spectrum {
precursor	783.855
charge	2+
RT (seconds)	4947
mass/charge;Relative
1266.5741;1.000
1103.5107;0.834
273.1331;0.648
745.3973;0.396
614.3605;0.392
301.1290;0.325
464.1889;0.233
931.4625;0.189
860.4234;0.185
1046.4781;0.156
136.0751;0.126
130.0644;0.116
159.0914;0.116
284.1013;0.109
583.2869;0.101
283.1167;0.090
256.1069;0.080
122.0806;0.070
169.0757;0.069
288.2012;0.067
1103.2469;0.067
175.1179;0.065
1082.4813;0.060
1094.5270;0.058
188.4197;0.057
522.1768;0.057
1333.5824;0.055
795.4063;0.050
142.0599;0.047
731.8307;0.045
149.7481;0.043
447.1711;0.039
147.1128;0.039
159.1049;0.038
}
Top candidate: NWYGDADMPASALR [99%]
Chemical formula: C68H99N19O22S | Matched intensity: 83% | Backbone bonds with an ion: 9 of 13 | Order not shown by the fragments: N1-W2, P9-A12
Fragment assignments: imm. Y at 136.08; imm. W at 159.09; y1+ at 175.12; a2+ at 273.13; b2-H2O+ at 283.12; b2-NH3+ at 284.10; y2+ at 288.20; b2+ at 301.13; b3-NH3+ at 447.17; b3+ at 464.19; y6+ at 614.36; y7+ at 745.40; y8+ at 860.42; y9+ at 931.46; y10+ at 1046.48; y11+ at 1103.51; y12+ at 1266.57

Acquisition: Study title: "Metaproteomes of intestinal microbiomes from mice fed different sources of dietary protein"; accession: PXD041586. Conditions of this sample: strain: C57BL/6J; material: feces; treatment: 20% casein protein diet. Protease: trypsin. Note that the data were acquired on Q Exactive HF with HCD fragmentation.